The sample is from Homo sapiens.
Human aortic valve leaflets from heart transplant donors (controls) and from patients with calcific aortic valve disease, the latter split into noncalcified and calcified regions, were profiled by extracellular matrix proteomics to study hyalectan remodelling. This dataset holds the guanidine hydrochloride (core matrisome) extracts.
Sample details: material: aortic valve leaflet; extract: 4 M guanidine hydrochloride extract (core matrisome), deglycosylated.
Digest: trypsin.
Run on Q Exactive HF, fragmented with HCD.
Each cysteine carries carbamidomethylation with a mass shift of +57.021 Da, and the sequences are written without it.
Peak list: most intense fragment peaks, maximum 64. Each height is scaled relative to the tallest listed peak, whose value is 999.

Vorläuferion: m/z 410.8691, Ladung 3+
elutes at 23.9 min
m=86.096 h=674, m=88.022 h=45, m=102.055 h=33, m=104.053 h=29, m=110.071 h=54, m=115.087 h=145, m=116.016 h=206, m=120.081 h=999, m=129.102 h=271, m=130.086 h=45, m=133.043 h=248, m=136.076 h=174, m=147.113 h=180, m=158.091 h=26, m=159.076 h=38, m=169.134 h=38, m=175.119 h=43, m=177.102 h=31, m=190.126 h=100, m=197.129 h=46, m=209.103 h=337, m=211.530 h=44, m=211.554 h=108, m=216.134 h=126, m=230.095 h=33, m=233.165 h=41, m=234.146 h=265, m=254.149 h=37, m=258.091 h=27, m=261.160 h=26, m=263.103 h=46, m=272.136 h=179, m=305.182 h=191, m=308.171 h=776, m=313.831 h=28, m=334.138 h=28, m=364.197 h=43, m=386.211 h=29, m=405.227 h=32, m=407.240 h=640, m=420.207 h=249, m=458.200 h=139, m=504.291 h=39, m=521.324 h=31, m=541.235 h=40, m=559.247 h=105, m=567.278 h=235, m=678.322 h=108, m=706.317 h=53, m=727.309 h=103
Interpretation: AHVVPCFDASK
Assignment confidence: confident, 99%
PTMs: only the fixed ones; Calculated mass: 1229.5863 Da; Intensity explained: 66%; Cleavages seen: 9 of 10; Species: Homo sapiens; Precursor neutral mass: 1229.585 Da; Residues whose order the peaks leave open: A1-H2
Explained peaks: 110.071 = imm(H), 120.081 = imm(F), 129.102 = y1-18, 130.086 = y1-17, 133.043 = imm(C(cam)), 147.113 = y1, 159.076 = AS internal, 169.134 = VP-28 internal, 197.129 = VP internal, 209.103 = b2, 216.134 = y2-18, 230.095 = PC-28 internal, 234.146 = y2, 258.091 = PC internal, 263.103 = FD internal, 305.182 = y3, 308.171 = b3, 334.138 = FDA internal, 407.240 = b4, 420.207 = y4, 504.291 = b5, 567.278 = y5, 727.309 = y6